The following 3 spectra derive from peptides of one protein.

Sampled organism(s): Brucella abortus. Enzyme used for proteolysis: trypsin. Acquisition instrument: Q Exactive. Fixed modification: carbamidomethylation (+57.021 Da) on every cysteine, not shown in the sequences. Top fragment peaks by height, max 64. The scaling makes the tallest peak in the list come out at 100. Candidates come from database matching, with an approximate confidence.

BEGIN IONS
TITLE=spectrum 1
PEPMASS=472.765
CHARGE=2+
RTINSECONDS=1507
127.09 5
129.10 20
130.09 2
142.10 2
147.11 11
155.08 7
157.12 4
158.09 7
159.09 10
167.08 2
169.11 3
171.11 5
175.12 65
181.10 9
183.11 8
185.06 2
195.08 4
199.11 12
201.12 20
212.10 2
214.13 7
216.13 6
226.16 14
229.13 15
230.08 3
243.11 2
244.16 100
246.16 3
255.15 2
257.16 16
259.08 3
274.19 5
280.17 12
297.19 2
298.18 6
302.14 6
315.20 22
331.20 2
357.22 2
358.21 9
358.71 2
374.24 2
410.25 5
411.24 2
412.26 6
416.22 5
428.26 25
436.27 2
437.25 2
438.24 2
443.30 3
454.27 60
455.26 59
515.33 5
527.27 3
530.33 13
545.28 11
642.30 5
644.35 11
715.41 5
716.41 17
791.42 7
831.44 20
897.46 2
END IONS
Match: IDWSKPAK 98%
Fragment assignments:
315.20 → y3
831.44 → y7
201.12 → a2
716.41 → y6
257.16 → y5-NH3 2+
530.33 → y5
147.11 → y1
159.09 → imm. W
298.18 → y3-NH3
416.22 → y7 2+
443.30 → y4
297.19 → y3-H2O
358.71 → y6 2+
130.09 → y1-NH3

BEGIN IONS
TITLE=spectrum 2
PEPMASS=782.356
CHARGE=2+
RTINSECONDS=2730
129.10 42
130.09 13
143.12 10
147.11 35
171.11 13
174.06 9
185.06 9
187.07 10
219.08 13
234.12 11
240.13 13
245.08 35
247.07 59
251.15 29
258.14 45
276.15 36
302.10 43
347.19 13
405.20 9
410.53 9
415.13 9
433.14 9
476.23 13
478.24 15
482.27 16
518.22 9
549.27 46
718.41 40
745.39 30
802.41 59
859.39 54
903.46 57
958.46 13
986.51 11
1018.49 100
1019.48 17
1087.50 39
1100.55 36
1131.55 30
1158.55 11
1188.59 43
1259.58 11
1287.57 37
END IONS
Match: MDEGLDTGPVAMAEK 99%
Fragment assignments:
1018.49 → y10
247.07 → b2
802.41 → y8
903.46 → y9
549.27 → y5
258.14 → y2-H2O
302.10 → int. DEG
1188.59 → y12
129.10 → y1-H2O
276.15 → y2
147.11 → y1
245.08 → int. DE
1131.55 → y11
745.39 → y7
478.24 → y4
130.09 → y1-NH3
347.19 → y3
171.11 → int. GL
219.08 → a2
143.12 → int. GL-CO
187.07 → int. EG
433.14 → b4
415.13 → b4-H2O
Likely interfering peptide: RLPDFDDVEAEEK (2+), giving y3 405.20, y4 476.23, b4 482.27, b7 859.39, b8 958.46, b9 1087.50

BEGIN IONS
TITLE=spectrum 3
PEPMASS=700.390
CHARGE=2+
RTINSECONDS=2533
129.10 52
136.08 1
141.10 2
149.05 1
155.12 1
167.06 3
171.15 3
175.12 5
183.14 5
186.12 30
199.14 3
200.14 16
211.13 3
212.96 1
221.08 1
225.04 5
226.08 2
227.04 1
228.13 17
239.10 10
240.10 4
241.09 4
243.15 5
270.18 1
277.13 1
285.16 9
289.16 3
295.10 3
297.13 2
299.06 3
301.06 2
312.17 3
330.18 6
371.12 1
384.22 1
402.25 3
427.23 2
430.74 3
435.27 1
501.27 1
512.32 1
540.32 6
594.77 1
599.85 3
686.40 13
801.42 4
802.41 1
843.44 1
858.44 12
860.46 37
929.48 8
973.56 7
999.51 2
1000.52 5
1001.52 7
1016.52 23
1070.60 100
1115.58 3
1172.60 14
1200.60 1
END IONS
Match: SGGKPLPAQEFLR 99%
Fragment assignments:
1070.60 → y9
860.46 → y7
973.56 → y8
540.32 → b6
330.18 → b4
175.12 → y1
243.15 → int. GGK
430.74 → y7 2+
599.85 → y10 2+
312.17 → b4-H2O
427.23 → b5
512.32 → a6
843.44 → y7-NH3
435.27 → y3

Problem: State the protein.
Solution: Methionyl-tRNA formyltransferase (fmt, Q576T0).

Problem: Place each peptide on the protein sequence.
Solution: MDEGLDTGPVAMAEK (139-153), IDWSKPAK (212-219), SGGKPLPAQEFLR (286-298).

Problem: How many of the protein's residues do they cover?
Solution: Coverage by residue: 36 of 306 (12%).